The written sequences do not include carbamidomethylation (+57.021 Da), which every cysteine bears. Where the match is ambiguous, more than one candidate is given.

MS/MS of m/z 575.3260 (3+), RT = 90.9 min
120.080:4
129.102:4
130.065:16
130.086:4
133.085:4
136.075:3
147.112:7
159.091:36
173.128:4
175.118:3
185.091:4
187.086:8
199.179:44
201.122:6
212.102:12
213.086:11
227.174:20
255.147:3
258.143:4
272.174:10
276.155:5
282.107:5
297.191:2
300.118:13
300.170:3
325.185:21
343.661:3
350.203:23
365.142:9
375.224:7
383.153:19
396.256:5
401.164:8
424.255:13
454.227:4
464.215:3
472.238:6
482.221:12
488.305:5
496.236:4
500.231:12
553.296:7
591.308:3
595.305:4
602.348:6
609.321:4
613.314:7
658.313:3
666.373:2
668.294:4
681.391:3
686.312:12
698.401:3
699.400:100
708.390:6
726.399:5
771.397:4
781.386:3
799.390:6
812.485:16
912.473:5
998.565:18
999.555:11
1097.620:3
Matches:
1. ILPDSTVWLPNLVEK: very high
Molecular formula: C81H130N18O23 | Error: +0.3 ppm | Intensity explained: 75% | Bond coverage: 10 of 14 | Observed mass: 1722.956 Da | Order not fixed by the main ion series: P3-T6
Fragment matches: 699.400: y6; 199.179: a2; 159.091: imm(W); 350.203: y6^2; 325.185: internal LPN; 227.174: b2; 998.565: y8; 812.485: y7; 300.118: internal PDS; 424.255: internal PNLV; 212.102: internal PN; 500.231: internal PDSTV; 686.312: internal PDSTVW; 213.086: internal PD; 272.174: internal WL-28; 401.164: internal PDST; 553.296: internal PNLVE; 147.112: y1; 375.224: y3; 201.122: internal TV; 602.348: y5; 708.390: b7-18; 726.399: b7; 912.473: b8; 282.107: internal PDS-18; 276.155: y2; 488.305: y4; 609.321: b6-18; 129.102: y1-18; 130.086: y1-17; 258.143: y2-18; 173.128: internal TV-28; 185.091: internal PD-28; 1097.620: y9; 681.391: y6-18; 300.170: internal WL; 698.401: a7

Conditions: The sample material stems from Marchantia polymorpha. Sample conditions: run type: fraction series; material: thallus with rhizoids; pooled conditions: Tak-1, Tak-2, Mpfer-1, Mpmri-1; extract: strong cation exchange fractionation; fraction: SCX fraction 7. The protease used was trypsin. Fragment spectra were generated by HCD and measured on Q Exactive Plus.